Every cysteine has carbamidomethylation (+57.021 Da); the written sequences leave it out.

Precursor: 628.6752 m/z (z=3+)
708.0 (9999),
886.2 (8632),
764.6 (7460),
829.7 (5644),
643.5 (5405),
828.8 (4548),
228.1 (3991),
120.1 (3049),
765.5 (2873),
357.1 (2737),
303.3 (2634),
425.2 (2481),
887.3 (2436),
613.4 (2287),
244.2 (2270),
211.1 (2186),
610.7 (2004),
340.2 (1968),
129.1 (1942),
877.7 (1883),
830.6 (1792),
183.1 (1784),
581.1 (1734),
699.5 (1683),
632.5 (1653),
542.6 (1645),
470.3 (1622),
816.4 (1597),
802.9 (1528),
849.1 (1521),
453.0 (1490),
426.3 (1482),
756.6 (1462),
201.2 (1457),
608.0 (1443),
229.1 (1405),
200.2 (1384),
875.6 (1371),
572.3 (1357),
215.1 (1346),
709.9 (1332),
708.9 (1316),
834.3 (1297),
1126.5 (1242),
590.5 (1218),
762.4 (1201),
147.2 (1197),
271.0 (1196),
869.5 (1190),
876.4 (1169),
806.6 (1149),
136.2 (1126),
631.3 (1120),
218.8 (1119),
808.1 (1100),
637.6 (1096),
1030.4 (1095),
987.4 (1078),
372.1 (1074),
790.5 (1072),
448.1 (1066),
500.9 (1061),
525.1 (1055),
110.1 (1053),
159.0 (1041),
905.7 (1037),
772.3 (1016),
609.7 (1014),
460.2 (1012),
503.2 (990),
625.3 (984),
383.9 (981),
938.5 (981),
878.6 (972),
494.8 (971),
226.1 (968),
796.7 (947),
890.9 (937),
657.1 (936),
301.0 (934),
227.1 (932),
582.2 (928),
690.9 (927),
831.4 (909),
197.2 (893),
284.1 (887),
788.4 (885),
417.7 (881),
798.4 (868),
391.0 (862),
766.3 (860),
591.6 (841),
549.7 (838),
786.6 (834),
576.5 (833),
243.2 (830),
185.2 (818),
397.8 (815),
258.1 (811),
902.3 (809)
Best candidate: LNEIEAALRELEAEGVK (0.99)
PTMs: none
Chemical formula: C81H138N22O29
Theoretical neutral mass: 1883.0000 Da
Precursor error: +2.0 ppm
Backbone bonds with an ion: 12 of 16
Taxon: Homo sapiens
Observed mass: 1883.004 Da
Annotated peaks:
- y1, 147.2
- a2, 200.2
- b2, 228.1
- y3, 303.3
- b3-NH3, 340.2
- b3, 357.1
- b4, 470.3
- y5, 503.2
- y10(2+), 572.3
- y11(2+), 608.0
- y6, 632.5
- y12(2+), 643.5
- y13(2+), 708.0
- y14(2+), 764.6
- y15(2+), 828.8
- b16(2+), 869.5
- y16(2+), 886.2
- y9, 1030.4

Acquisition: The specimen is from Homo sapiens. Protein cleavage by trypsin. Measured on Orbitrap Eclipse (HCD). MS2 resolution: low (0.5 m/z tolerance).